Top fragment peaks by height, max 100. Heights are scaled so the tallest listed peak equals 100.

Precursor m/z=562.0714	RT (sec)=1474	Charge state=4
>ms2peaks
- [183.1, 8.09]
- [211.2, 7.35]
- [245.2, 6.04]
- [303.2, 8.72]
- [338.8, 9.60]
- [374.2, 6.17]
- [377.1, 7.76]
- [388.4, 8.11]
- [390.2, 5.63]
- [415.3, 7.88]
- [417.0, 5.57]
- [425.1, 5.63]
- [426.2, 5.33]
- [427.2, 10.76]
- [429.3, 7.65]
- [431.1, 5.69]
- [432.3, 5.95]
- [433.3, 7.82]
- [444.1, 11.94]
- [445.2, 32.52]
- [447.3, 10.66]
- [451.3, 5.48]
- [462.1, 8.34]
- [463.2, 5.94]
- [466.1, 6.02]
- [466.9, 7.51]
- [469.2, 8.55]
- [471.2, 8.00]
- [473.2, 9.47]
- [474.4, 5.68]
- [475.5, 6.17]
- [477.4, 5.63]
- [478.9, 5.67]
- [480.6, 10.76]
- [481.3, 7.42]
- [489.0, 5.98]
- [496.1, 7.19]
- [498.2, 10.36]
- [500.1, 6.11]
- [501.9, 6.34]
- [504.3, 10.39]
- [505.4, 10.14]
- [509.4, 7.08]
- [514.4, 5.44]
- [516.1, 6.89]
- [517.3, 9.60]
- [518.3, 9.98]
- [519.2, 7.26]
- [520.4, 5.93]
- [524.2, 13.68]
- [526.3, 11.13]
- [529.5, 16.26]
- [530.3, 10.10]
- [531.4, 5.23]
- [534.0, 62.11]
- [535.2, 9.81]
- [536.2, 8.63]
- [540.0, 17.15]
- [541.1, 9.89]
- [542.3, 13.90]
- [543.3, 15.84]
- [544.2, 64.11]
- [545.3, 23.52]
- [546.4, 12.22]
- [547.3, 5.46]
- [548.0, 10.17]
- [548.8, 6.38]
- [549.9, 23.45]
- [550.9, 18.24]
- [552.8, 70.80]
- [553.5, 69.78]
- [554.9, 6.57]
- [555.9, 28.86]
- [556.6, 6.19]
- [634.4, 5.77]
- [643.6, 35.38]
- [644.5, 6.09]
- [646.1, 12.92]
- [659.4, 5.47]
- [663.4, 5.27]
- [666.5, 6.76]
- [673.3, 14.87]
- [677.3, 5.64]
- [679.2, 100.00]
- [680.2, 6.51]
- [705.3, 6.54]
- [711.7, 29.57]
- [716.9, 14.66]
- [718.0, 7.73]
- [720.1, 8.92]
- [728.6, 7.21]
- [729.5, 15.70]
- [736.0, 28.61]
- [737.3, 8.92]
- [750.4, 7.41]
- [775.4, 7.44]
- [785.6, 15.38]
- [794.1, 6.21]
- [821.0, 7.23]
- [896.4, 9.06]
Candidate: IPVASHAVGQPVSTGGQTLVAKK, probability 99%
Modifications: none
Molecular formula: C99H169N29O30
Calculated monoisotopic mass: 2244.2590 Da
Bonds covered: 8 of 22
Identified fragments: 679.2 = y21+++ | 643.6 = y13++ | 445.2 = y4+ | 736.0 = y15++ | 529.5 = b11++ | 524.2 = y16+++ | 338.8 = b7++ | 303.2 = b6++ | 388.4 = b8++ | 183.1 = a2+ | 775.4 = b8+ | 211.2 = b2+ | 821.0 = y17++ | 659.4 = y6+

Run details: Recorded for this sample: run type: standard; material: synthetic tryptic peptide pool. Mass spectrometer: Orbitrap Fusion ETD. Fragmentation method: CID. Fragment m/z values are accurate only to about 0.5. Material: synthetic peptides.